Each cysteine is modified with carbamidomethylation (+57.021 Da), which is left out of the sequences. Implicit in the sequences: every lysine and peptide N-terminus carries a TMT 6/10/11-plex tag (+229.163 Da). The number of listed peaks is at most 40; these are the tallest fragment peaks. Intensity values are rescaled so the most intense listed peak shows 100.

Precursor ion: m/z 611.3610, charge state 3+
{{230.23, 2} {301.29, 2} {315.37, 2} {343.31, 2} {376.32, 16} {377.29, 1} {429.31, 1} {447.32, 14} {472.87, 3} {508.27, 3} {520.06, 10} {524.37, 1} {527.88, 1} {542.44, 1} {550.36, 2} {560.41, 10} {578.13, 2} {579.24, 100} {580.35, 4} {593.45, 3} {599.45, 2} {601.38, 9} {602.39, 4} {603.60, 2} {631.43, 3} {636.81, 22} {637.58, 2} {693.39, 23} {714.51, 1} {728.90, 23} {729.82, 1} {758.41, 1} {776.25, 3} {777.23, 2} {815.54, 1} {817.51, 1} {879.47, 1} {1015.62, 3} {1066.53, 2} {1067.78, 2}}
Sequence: STVAGIEGAWAIAK - 90%
Modified residues: only the fixed ones
Bond coverage: 6 of 13
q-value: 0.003
Protein: Cysteine proteinase 3 (PAPYR_4422, A0ABQ8UKC4)
Residues: 135-148
Taxon: Paratrimastix pyriformis
Cleavage: one end was not made by the enzyme
Residues the ladder does not order: S1-G8
Annotation:
{{230.23, 2}(unassigned) {301.29, 2}(unassigned) {315.37, 2}(unassigned) {343.31, 2}(unassigned) {376.32, 16}(y1) {377.29, 1}(y1 M+1) {429.31, 1}(unassigned) {447.32, 14}(y2) {472.87, 3}(b8(2+)) {508.27, 3}(b9(2+)) {520.06, 10}(unassigned) {524.37, 1}(unassigned) {527.88, 1}(unassigned) {542.44, 1}(unassigned) {550.36, 2}(unassigned) {560.41, 10}(y3) {578.13, 2}(unassigned) {579.24, 100}(unassigned) {580.35, 4}(unassigned) {593.45, 3}(unassigned) {599.45, 2}(unassigned) {601.38, 9}(b10(2+)) {602.39, 4}(unassigned) {603.60, 2}(unassigned) {631.43, 3}(y4) {636.81, 22}(b11(2+)) {637.58, 2}(unassigned) {693.39, 23}(b12(2+)) {714.51, 1}(unassigned) {728.90, 23}(b13(2+)) {729.82, 1}(unassigned) {758.41, 1}(unassigned) {776.25, 3}(unassigned) {777.23, 2}(unassigned) {815.54, 1}(unassigned) {817.51, 1}(unassigned) {879.47, 1}(unassigned) {1015.62, 3}(b9) {1066.53, 2}(unassigned) {1067.78, 2}(unassigned)}

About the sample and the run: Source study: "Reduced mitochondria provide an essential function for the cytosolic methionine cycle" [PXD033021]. The sample comes from Paratrimastix pyriformis. Sample details: material: cells; tmt channels: differential centrifugation subcellular fractions (LOPIT). Digestion was done with trypsin. Instrument: Orbitrap Fusion (fragmentation by CID). Fragment tolerance: 0.5 m/z.